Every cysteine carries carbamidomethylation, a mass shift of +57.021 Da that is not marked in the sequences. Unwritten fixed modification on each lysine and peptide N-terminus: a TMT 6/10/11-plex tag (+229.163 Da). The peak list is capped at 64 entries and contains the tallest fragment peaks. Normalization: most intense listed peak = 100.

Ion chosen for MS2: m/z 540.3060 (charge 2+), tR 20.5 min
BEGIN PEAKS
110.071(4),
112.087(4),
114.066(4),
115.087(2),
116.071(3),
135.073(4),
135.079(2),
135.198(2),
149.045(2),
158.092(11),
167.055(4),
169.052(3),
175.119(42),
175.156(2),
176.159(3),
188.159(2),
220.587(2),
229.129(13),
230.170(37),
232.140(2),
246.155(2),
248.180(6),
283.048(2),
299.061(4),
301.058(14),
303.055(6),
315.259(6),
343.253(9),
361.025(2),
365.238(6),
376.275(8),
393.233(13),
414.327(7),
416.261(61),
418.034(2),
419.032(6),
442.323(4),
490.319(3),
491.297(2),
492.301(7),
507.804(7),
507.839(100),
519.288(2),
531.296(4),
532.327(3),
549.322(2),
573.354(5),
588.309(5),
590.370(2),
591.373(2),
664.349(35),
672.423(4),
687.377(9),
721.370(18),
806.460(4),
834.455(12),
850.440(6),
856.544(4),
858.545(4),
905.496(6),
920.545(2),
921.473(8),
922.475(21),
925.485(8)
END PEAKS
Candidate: YVGDGIAR
Chance of being right: 0.99
PTMs: only the fixed ones; Formula: C45[13C]4H79N12[15N]O14; Monoisotopic mass: 1078.5974 Da; Precursor error: +0.0 ppm; Matched intensity: 49%; Backbone bonds with an ion: 7 of 7; Protein: ATP synthase subunit alpha (atpA, A0A6P1ZNI9); Position in protein: 33-40; Species: Oceanidesulfovibrio marinus; Neutral mass: 1078.597 Da; Cleavage: one end was not made by the enzyme
Matched peaks: 175.119 = y1; 246.155 = y2; 416.261 = y4; 588.309 = y6; 687.377 = y7; 393.233 = b1; 492.301 = b2; 549.322 = b3; 664.349 = b4; 721.370 = b5; 834.455 = b6; 905.496 = b7; 158.092 = y1-NH3; 229.129 = y2-NH3; 365.238 = a1; 806.460 = a6; 112.087 = imm(R-NH3); 230.170 = intact tag

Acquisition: The sample comes from Oceanidesulfovibrio marinus. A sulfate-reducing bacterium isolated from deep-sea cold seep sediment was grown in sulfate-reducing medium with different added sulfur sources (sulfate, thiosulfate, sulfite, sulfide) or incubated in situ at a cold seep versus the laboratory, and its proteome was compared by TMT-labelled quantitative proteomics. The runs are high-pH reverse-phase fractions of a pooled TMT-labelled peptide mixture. Sample conditions: run type: fraction series; strain: CS1; material: cells. The protease here was trypsin. Spectra were recorded on Q Exactive Plus using HCD fragmentation.